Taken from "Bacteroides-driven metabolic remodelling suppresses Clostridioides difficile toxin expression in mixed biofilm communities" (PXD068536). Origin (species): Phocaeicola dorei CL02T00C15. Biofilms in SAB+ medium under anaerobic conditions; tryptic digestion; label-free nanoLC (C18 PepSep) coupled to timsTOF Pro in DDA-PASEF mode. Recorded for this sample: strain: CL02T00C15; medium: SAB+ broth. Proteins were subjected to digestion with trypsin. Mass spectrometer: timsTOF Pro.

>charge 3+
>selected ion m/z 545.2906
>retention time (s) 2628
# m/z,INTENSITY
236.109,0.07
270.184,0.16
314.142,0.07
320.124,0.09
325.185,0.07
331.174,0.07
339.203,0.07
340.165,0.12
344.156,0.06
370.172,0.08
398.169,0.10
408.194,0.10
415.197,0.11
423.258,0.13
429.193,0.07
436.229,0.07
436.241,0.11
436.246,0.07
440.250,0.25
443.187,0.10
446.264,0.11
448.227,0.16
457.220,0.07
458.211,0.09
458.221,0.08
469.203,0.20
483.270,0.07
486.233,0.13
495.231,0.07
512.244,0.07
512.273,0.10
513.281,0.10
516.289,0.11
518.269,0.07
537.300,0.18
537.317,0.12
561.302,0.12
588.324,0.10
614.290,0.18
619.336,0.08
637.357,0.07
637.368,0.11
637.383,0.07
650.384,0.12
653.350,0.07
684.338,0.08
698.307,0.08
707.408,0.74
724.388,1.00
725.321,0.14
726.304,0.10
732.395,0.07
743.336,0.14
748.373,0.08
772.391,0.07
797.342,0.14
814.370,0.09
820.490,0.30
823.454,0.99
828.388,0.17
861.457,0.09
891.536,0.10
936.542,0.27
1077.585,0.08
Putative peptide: ATGANAAGEALGNLYIK
Assignment confidence: 99%
Other possibilities: none
Modifications: none
Formula: C71H116N20O24
Precursor error: +1.7 ppm
Explained intensity: 32%
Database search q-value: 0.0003
Measured neutral mass: 1632.850 Da
Residues the ladder does not order: A1-N5, N13-L14, Y15-K17
Ions assigned:
423.258	y(3)
650.384	y(5)
707.408	y(6)
820.490	y(7)
891.536	y(8)
446.264	y(8)++
1077.585	y(10)
415.197	b(5)
486.233	b(6)
614.290	b(8)
743.336	b(9)
814.370	b(10)
398.169	b(5)-NH3
469.203	b(6)-NH3
725.321	b(9)-H2O
726.304	b(9)-NH3
797.342	b(10)-NH3
344.156	int TGAN